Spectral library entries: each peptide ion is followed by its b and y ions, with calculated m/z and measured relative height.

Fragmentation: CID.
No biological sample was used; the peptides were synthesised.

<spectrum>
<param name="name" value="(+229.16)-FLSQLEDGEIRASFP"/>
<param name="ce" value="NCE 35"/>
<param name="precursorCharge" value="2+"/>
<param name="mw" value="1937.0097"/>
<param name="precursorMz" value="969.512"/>
<masses>377.239 490.323 560.767 577.309 617.309 681.338 690.393 705.413 724.854 759.412 781.396 794.930 818.497 819.436 838.446 876.457 911.980 947.540 991.484 1062.567 1119.588 1120.527 1233.611 1248.631 1361.670 1448.702 1561.786 1588.853</masses>
<heights>11 9 2 13 1 10 36 19 6 21 10 11 18 10 52 84 100 68 11 84 2 11 10 27 9 16 13 2</heights>
<annotation>"b1" "b2" "y10^2" "y5" "y11^2" "y12^2" "y6" "b4" "y13^2" "b11^2" "y14^2" "b12^2" "b5" "y7" "b13^2" "y8" "b14^2" "b6" "y9" "b7" "b8" "y10" "y11" "b9" "y12" "y13" "y14" "b12"</annotation>
</spectrum>

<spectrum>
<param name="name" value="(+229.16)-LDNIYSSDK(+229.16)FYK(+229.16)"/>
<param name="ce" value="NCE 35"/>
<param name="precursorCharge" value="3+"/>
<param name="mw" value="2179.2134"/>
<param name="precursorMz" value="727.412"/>
<masses>343.254 343.707 376.276 458.281 522.336 539.339 572.324 579.850 623.366 666.882 685.408 686.407 747.914 748.414 804.956 821.448 848.472 861.977 902.980 919.490 935.504 1022.536 1043.665 1137.562</masses>
<heights>7 1 20 23 100 12 14 4 4 10 20 10 6 17 6 13 10 49 10 17 4 3 3 28</heights>
<annotation>"b1" "y3^2" "y1" "b2" "y4^2" "y2" "b3" "y5^2" "y6^2" "y7^2" "b4" "y3" "b9^2" "y8^2" "y9^2" "b10^2" "b5" "y10^2" "b11^2" "y11^2" "b6" "b7" "y4" "b8"</annotation>
</spectrum>

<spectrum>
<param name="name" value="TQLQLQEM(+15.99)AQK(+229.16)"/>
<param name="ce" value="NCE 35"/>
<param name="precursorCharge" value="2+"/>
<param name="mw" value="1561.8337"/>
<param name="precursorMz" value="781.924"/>
<masses>230.114 343.198 376.276 426.228 471.256 490.258 504.334 546.800 575.371 584.340 610.829 667.371 712.399 722.407 731.400 841.441 851.449 979.508 988.477 1059.514 1092.592 1187.573 1220.651 1333.735</masses>
<heights>16 15 66 2 20 2 38 13 47 29 17 100 18 51 10 14 86 91 10 16 70 26 24 8</heights>
<annotation>"b2" "b3" "y1" "y5^2" "b4" "y6^2" "y2" "y7^2" "y3" "b5" "y8^2" "y9^2" "b6" "y4" "y10^2" "b7" "y5" "y6" "b8" "b9" "y7" "b10" "y8" "y9"</annotation>
</spectrum>

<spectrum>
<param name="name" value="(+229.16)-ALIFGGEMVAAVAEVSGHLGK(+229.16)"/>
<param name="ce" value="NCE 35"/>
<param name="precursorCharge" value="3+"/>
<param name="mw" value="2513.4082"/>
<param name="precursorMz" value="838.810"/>
<masses>273.694 301.207 342.224 370.734 376.276 414.291 433.297 463.785 527.375 528.306 546.381 563.825 613.359 648.877 674.444 683.440 684.396 731.465 733.930 740.462 788.487 799.450 827.494 863.972 892.482 917.529 920.993 926.562 985.024 994.527 1041.566 1048.570 1051.069 1055.605 1070.077 1107.611 1126.642 1147.638 1218.675 1225.710 1289.713 1296.747 1367.784 1388.781 1459.818 1466.853 1588.861 1687.929</masses>
<heights>4 9 18 4 49 31 94 18 33 18 72 13 12 14 24 38 24 32 8 83 27 18 90 12 31 58 22 41 49 35 100 53 22 37 41 22 63 26 18 17 21 10 10 14 8 3 6 4</heights>
<annotation>"y3^2" "b1" "y4^2" "y5^2" "y1" "b2" "y2" "y7^2" "b3" "y8^2" "y3" "y9^2" "y10^2" "y11^2" "b4" "y4" "y12^2" "b5" "y13^2" "y5" "b6" "y14^2" "y6" "y15^2" "y16^2" "b7" "y17^2" "y7" "b18^2" "y18^2" "b19^2" "b8" "y19^2" "y8" "b20^2" "y20^2" "y9" "b9" "b10" "y10" "b11" "y11" "y12" "b12" "b13" "y13" "b14" "b15"</annotation>
</spectrum>